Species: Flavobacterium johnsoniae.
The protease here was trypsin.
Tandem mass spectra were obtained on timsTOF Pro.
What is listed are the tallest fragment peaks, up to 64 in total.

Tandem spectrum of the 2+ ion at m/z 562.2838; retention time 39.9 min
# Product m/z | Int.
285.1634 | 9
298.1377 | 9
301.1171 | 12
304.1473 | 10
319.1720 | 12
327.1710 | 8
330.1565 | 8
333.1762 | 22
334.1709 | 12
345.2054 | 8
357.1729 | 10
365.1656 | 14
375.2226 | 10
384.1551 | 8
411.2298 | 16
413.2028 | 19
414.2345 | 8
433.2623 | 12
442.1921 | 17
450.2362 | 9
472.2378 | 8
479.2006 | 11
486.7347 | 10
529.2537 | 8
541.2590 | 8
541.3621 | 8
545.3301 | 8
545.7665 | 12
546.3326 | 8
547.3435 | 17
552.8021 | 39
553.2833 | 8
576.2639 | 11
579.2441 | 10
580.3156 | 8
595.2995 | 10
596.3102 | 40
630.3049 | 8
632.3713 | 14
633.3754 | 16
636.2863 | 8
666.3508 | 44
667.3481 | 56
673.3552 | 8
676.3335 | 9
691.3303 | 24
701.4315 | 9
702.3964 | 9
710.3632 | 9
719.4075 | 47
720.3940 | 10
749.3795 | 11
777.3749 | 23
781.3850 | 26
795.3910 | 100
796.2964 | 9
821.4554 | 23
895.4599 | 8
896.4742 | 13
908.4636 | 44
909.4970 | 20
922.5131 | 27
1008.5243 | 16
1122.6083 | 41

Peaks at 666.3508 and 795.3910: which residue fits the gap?
The residue matching the gap of 129.0402 is glutamate (E), residue mass 129.0426.

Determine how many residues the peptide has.
Number of residues: 10.

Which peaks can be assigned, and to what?
y3 at 333.1762, y5 at 595.2995, y6 at 666.3508, y7 at 795.3910, y8 at 908.4636, b5 at 529.2537, y4-H2O at 414.2345, y7-H2O at 777.3749, p-H2O^2 at 553.2833, internal NIE at 357.1729

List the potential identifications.
TNIEAYVDAK 0.99